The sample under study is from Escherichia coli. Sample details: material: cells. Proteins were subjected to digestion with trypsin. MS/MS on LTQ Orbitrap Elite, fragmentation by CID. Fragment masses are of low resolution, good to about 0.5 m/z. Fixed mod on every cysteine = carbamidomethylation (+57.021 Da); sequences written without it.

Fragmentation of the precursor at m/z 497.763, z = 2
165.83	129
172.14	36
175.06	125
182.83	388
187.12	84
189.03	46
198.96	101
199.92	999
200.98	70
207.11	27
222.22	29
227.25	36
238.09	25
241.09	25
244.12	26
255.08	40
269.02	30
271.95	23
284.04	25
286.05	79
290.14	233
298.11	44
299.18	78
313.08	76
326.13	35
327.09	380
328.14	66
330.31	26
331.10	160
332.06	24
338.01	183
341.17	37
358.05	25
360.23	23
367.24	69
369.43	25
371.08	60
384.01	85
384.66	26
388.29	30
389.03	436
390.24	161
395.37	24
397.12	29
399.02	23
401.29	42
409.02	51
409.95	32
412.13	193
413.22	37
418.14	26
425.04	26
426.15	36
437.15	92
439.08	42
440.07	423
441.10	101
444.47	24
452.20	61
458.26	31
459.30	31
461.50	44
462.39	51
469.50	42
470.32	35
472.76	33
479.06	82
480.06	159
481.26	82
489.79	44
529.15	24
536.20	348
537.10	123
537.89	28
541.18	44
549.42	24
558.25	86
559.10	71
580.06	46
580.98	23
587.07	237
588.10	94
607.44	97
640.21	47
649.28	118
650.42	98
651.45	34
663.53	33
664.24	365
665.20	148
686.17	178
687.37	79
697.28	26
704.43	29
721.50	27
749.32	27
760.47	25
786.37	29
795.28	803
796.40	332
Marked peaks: 175.06 [y1]; 182.83 [b2-NH3]; 199.92 [b2]; 313.08 [b3-H2O]; 331.10 [b3]; 338.01 [y2]; 437.15 [y3]; 558.25 [b6]; 607.44 [y5]; 640.21 [b7-NH3]; 664.24 [y6]; 665.20 [y6 M+1]; 795.28 [y7]; 796.40 [y7 M+1]
Best candidate: AQMGGLVYR
How sure: near certain
Runners-up: none
Intensity explained: 38% | Protein's organism: Escherichia coli | Order not fixed by the main ion series: A1-Q2, G5-L6